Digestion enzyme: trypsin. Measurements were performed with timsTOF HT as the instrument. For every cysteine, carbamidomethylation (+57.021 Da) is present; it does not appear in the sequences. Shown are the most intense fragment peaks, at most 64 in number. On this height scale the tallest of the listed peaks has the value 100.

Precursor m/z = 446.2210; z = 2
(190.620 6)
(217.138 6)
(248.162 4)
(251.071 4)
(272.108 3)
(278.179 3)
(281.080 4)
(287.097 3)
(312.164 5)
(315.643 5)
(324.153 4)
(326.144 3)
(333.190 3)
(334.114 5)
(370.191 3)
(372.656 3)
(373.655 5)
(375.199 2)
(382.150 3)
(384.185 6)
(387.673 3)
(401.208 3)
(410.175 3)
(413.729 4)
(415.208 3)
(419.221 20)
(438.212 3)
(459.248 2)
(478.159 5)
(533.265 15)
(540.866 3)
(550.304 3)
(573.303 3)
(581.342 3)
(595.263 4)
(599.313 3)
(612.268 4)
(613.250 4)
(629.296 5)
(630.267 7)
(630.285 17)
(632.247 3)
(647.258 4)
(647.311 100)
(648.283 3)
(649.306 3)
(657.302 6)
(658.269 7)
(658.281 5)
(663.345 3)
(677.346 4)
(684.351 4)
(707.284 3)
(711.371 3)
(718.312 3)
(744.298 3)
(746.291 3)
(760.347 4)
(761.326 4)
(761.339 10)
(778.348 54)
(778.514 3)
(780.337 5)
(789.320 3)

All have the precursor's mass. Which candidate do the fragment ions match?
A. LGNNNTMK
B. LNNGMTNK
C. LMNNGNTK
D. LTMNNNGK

Option C.

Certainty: 99%
Annotation:
- 217.138: a2+
- 248.162: y2+
- 315.643: y6-NH3++
- 324.153: y6++
- 401.208: y4-H2O+
- 419.221: y4+
- 533.265: y5+
- 629.296: y6-H2O+
- 630.285: y6-NH3+
- 647.311: y6+
- 760.347: y7-H2O+
- 761.326: y7-NH3+
- 778.348: y7+